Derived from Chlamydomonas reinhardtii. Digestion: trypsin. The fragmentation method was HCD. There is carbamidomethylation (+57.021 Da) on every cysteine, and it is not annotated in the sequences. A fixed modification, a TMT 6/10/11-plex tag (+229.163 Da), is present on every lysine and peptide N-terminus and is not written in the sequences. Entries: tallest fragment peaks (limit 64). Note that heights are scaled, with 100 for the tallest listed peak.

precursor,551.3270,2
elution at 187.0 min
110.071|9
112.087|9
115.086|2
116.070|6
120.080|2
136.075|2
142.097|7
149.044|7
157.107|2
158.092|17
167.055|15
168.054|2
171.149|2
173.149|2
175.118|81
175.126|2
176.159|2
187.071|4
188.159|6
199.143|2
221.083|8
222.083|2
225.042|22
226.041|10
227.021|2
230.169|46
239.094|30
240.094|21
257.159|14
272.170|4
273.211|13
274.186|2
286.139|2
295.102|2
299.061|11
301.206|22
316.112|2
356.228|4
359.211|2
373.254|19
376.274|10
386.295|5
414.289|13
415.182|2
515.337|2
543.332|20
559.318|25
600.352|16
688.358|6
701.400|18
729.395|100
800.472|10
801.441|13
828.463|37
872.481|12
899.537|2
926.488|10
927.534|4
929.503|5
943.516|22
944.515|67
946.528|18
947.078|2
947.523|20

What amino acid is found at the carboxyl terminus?
Arginine [R].

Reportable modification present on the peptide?
Nope.

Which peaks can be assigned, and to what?
175.118 [y1], 274.186 [y2], 373.254 [y3], 559.318 [y5], 688.358 [y6], 801.441 [y7], 301.206 [b1], 414.289 [b2], 543.332 [b3], 600.352 [b4], 729.395 [b5], 828.463 [b6], 927.534 [b7], 157.107 [y1-H2O], 158.092 [y1-NH3], 257.159 [y2-NH3], 356.228 [y3-NH3], 273.211 [a1], 386.295 [a2], 515.337 [a3], 701.400 [a5], 800.472 [a6], 899.537 [a7], 171.149 [VV-CO internal], 187.071 [EG internal], 199.143 [VV internal], 286.139 [GEV internal], 316.112 [EGE internal], 415.182 [EGEV internal], 112.087 [Imm-R-NH3], 230.169 [cleaved tag]

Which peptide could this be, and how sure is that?
ALEGEVVR
Confidence: 0.99
Close rivals: none

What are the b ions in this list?
b1, b2, b3, b4, b5, b6 and b7.

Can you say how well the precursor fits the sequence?
From the calculated m/z, 551.3269, an error of +0.2 ppm follows.